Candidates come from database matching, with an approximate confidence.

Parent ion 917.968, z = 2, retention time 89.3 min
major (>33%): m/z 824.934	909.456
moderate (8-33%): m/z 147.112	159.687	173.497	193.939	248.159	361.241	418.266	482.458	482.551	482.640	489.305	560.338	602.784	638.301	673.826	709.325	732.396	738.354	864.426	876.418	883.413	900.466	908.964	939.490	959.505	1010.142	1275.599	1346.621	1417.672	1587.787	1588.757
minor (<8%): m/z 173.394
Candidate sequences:
1) ADADRYAIEQAAAAGLTK 99%
Mods: none
Molecular formula: C78H127N23O28
Matched intensity: 68%
Bonds covered: 9 of 17
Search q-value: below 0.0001
Residues the ladder does not order: A1-D2, A3-I8, E9-A11
Matched peaks: 147.11 -> y1, 248.16 -> y2, 361.24 -> y3, 418.27 -> y4, 489.31 -> y5, 560.34 -> y6, 959.51 -> y10, 824.93 -> y16^2, 876.42 -> b8, 602.78 -> b11^2, 1275.60 -> b12, 638.30 -> b12^2, 1346.62 -> b13, 673.83 -> b13^2, 1417.67 -> b14, 709.33 -> b14^2, 1587.79 -> b16, 908.96 -> prec-H2O^2, 909.46 -> prec-NH3^2

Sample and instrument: The sample: material: cell lysate; treatment: vehicle (DMSO); time: 4 h. The digesting enzyme was trypsin. Acquisition was done on Orbitrap Fusion.